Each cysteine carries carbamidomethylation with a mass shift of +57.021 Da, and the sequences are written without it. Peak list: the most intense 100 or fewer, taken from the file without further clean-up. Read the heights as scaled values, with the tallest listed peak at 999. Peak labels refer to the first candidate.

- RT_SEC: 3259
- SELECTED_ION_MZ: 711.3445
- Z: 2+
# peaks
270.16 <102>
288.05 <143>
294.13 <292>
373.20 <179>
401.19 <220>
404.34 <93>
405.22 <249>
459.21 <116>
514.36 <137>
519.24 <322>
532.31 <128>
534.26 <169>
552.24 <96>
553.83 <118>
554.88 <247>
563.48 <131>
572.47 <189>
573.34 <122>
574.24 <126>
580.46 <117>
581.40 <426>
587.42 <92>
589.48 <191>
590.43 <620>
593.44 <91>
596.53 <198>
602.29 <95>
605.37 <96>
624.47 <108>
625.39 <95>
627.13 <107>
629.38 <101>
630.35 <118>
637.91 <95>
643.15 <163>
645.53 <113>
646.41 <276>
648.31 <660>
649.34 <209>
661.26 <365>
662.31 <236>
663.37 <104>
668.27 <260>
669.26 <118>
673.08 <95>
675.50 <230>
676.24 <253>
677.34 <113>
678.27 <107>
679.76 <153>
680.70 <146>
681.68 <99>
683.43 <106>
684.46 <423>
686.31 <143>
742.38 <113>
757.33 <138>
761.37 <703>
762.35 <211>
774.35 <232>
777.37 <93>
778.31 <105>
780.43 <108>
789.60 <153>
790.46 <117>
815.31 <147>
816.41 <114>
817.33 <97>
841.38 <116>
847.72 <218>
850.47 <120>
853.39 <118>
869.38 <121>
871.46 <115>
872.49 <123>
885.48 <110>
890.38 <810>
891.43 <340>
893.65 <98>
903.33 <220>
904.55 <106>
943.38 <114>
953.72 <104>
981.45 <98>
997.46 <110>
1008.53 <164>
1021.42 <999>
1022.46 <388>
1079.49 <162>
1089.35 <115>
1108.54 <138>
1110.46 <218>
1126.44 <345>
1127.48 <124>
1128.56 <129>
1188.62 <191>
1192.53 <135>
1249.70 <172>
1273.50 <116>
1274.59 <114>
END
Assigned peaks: 404.34 (y4) | 519.24 (y5 +D) | 648.31 (y6 +E) | 761.37 (y7 +I) | 890.38 (y8 +E) | 1021.42 (y9 +M) | 1249.70 (y11 +DI) | 288.05 (b3 +ATD) | 401.19 (b4 +I) | 532.31 (b5 +M) | 661.26 (b6 +E) | 774.35 (b7 +I) | 903.33 (b8 +E) | 1089.35 (b10 +DA) | 270.16 (b3-18) | 373.20 (a4) | 649.34 (y6 M+1) | 762.35 (y7 M+1) | 891.43 (y8 M+1) | 1022.46 (y9 M+1)
Ranked matches: {"ATDIMEIEDAVSK": 0.99}
Modified residues: none; Molecular formula: C59H100N14O24S; Theoretical neutral mass: 1420.6756 Da; Bonds covered: 9 of 12; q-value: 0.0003; Source protein: NTF2 domain-containing protein (TCDM_02323, V5BLZ3); Organism: Trypanosoma cruzi; Observed mass: 1420.674 Da

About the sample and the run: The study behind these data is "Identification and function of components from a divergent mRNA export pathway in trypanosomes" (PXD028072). The sample originates from Trypanosoma cruzi Dm28c. The study looks for protein interactors of the mRNA export factors TcSub2 and TceIF4AIII in Trypanosoma cruzi, to find new parts of the trypanosome mRNA maturation and export machinery. Each bait purification is paired with a wild-type control purification. Conditions of this sample: strain: Dm28c; treatment: pull-down bait TcSub2. The peptides come from proteins digested with trypsin. Source instrument: LTQ Orbitrap XL ETD. Expect fragment mass errors of up to 0.5 m/z.